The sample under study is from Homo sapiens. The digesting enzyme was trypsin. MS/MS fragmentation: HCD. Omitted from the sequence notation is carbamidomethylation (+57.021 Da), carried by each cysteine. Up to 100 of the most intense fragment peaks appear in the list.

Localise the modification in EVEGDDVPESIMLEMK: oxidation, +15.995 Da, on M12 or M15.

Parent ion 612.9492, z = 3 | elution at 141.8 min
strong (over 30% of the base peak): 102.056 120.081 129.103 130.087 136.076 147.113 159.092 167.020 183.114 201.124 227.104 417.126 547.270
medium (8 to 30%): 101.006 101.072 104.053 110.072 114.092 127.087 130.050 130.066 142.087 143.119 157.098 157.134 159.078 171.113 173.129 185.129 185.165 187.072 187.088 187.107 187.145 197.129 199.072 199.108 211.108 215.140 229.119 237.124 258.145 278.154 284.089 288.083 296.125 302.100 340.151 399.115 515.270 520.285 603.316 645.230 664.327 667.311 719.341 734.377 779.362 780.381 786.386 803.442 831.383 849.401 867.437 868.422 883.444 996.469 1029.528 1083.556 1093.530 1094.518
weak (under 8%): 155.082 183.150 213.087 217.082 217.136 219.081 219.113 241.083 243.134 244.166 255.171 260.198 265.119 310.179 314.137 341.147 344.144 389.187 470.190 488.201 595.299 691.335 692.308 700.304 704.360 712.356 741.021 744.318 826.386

Modified at M12: EVEGDDVPESIM(+15.99)LEMK. The ions y2 at 278.154 and y4 at 520.285 fit M12 and not M15.

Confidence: very strong
Fragment annotation: 102.06 -> a1 | 104.05 -> imm M | 129.10 -> y1-18 | 130.09 -> y1-17 | 147.11 -> y1 | 201.12 -> a2 | 211.11 -> b2-18 | 229.12 -> b2 | 278.15 -> y2 | 284.09 -> int(EGD-18) | 288.08 -> int(GDD) | 296.13 -> int(PES-18) | 302.10 -> int(EGD) | 314.14 -> int(PES) | 340.15 -> b3-18 | 389.19 -> y3-18 | 417.13 -> int(EGDD) | 515.27 -> y9-64^2 | 520.29 -> y4 | 547.27 -> y9^2 | 603.32 -> y5-64 | 645.23 -> b6 | 667.31 -> y5 | 803.44 -> y7-64 | 867.44 -> y7 | 996.47 -> y8 | 1029.53 -> y9-64 | 1093.53 -> y9